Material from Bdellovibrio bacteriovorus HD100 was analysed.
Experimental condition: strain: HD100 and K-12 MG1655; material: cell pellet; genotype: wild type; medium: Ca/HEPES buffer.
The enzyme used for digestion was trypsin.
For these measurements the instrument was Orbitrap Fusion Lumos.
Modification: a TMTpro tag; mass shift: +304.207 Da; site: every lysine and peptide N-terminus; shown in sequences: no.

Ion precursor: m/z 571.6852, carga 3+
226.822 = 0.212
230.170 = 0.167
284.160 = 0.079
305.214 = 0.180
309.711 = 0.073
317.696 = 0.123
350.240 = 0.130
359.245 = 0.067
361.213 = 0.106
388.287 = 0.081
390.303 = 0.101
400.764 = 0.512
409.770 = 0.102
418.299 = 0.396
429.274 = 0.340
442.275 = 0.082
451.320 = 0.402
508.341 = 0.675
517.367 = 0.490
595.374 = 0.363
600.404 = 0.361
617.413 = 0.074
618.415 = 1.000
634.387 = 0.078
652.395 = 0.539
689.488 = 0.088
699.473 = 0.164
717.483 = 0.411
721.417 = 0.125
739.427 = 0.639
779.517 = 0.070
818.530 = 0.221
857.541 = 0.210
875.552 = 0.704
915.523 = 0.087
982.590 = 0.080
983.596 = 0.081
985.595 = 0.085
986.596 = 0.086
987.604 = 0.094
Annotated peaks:
  451.320 y1
  508.341 y2
  595.374 y3
  652.395 y4
  739.427 y5
  418.299 b1
  517.367 b2
  618.415 b3
  717.483 b4
  818.530 b5
  875.552 b6
  634.387 y4-H2O
  317.696 y4-H2O 2+
  721.417 y5-H2O
  361.213 y5-H2O 2+
  600.404 b3-H2O
  699.473 b4-H2O
  857.541 b6-H2O
  390.303 a1
  689.488 a4
  305.214 cleaved tag
Top candidate: LVTVTGVSGSGK (prob. 0.99)
Formula: C63[13C]14H135N15[15N]4O23 | Explained intensity: 75% | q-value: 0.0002 | Order not fixed by the main ion series: none